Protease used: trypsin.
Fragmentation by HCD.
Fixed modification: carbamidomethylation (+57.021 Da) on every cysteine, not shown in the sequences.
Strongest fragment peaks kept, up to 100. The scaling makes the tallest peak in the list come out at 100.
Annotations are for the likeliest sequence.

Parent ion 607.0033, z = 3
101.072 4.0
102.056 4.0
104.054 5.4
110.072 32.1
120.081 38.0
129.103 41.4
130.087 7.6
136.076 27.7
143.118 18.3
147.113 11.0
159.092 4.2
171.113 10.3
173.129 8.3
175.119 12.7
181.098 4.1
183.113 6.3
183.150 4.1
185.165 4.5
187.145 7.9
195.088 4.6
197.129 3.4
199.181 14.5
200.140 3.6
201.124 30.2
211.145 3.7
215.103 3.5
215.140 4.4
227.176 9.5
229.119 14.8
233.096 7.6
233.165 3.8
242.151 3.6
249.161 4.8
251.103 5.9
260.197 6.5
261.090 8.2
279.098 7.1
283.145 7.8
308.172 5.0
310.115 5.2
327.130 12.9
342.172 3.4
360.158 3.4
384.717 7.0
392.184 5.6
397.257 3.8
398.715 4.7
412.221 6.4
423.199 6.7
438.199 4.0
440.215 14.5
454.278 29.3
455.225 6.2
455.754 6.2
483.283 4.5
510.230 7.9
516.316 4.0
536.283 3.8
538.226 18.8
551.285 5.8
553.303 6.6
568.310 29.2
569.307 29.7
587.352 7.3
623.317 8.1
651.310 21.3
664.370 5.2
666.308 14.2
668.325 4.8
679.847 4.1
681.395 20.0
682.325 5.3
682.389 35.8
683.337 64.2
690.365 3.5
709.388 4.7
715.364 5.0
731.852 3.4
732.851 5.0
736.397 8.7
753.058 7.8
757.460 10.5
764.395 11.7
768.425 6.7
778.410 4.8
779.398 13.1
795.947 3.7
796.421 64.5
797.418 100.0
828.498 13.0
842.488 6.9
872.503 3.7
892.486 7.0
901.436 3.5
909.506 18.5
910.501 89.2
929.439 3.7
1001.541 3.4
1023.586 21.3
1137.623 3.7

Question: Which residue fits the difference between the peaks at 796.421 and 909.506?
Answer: They sit 113.085 apart, and that matches leucine or isoleucine (L/I) (residue mass 113.084).

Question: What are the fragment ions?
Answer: 147.113 (y1 +K); 260.197 (y2 +I); 397.257 (y3 +H); 454.278 (y4 +G); 569.307 (y5 +D); 682.389 (y6 +L); 797.418 (y7 +D); 910.501 (y8 +I); 455.754 (y8^2); 1023.586 (y9 +L); 795.947 (y14^2); 229.119 (b2 +DI); 683.337 (b6); 342.172 (b6^2); 796.421 (b7 +I); 398.715 (b7^2); 909.506 (b8 +L); 1137.623 (b10 +ID); 129.103 (y1-H2O); 130.087 (y1-NH3); 551.285 (b5-H2O); 666.308 (b6-NH3); 778.410 (b7-H2O); 779.398 (b7-NH3); 892.486 (b8-NH3); 201.124 (a2); 768.425 (a7); 195.088 (int. GH); 199.181 (int. IL-CO); 227.176 (int. IL); 308.172 (int. GHI); 310.115 (int. DGH); 327.130 (int. PDN); 423.199 (int. LDGH); 440.215 (int. PDNI); 455.225 (int. KPDN); 553.303 (int. PDNIL); 110.072 (H immonium)

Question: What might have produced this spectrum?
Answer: DIKPDNILIDLDGHIK, probability 98%